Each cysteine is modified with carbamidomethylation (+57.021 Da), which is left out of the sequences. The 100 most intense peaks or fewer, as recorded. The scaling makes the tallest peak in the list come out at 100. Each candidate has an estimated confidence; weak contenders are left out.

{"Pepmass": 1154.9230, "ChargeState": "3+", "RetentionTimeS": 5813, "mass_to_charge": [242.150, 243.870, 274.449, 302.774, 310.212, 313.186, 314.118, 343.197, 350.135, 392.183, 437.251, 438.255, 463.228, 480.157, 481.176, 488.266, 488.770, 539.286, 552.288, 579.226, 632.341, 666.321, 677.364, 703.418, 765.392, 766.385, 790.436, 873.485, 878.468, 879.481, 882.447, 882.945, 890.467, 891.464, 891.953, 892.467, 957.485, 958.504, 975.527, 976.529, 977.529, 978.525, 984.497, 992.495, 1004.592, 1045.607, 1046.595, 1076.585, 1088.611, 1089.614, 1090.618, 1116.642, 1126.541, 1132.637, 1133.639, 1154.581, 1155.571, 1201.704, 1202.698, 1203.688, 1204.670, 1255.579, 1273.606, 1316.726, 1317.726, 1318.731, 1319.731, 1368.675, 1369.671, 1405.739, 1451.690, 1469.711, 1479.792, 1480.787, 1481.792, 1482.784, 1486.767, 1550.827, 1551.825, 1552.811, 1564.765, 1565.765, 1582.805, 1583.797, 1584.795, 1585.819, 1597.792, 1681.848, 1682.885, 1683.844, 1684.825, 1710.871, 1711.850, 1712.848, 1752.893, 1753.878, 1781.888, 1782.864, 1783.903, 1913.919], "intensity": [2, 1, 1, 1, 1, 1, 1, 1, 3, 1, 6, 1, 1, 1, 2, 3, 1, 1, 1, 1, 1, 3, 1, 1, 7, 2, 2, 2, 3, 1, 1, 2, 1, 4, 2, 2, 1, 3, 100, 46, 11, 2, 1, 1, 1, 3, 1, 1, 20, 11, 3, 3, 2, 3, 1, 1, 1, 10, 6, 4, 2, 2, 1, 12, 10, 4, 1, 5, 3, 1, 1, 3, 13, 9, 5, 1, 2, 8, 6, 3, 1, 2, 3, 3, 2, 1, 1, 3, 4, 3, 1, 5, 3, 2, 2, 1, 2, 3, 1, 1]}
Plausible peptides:
1. GFDCVSPLLHELTLQAMAYDLLPIVNDVYR: 0.99
Elemental formula: C157H244N38O46S2
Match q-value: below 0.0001
From protein: Protein ROP (Rop, Q07327)
Location: 247-276
Observed mass: 3461.747 Da
Assignments:
242.15,internal LQ
310.21,internal PIV
313.19,internal LQA
343.20,internal TLQ
350.14,internal AYD
392.18,internal YDL
437.25,y3+
438.26,y3+ isotope
480.16,b4+
481.18,internal MAYD
488.27,y8++
488.77,y8++ isotope
539.29,internal PIVND
552.29,y4+
579.23,b5+
666.32,y5+
703.42,internal PLLHEL
765.39,y6+
878.47,y7+
882.45,b16-H2O++
882.95,b16-NH3++
891.46,b16++
958.50,y8-NH3+
975.53,y8+
976.53,y8+ isotope
977.53,y8+ 2nd isotope
978.53,y8+ 3rd isotope
992.50,b18++
1088.61,y9+
1089.61,y9+ isotope
1090.62,y9+ 2nd isotope
1126.54,b10+
1201.70,y10+
1202.70,y10+ isotope
1255.58,b11+
1316.73,y11+
1317.73,y11+ isotope
1318.73,y11+ 2nd isotope
1319.73,y11+ 3rd isotope
1368.68,b12+
1369.67,b12+ isotope
1451.69,b13-H2O+
1469.71,b13+
1479.79,y12+
1480.79,y12+ isotope
1481.79,y12+ 2nd isotope
1482.78,y12+ 3rd isotope
1550.83,y13+
1551.83,y13+ isotope
1564.77,b14-H2O+
1565.77,b14-H2O+ isotope
1582.81,b14+
1583.80,b14+ isotope
1584.80,b14+ 2nd isotope
1681.85,y14+
1710.87,b15+
1752.89,y15+
1781.89,b16+

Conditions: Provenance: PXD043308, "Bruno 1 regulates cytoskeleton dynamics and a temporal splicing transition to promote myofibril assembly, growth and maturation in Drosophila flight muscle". The biological material was derived from Drosophila melanogaster. The sample: material: flight muscle. Proteins were subjected to digestion with trypsin. Setup: Q Exactive HF, HCD.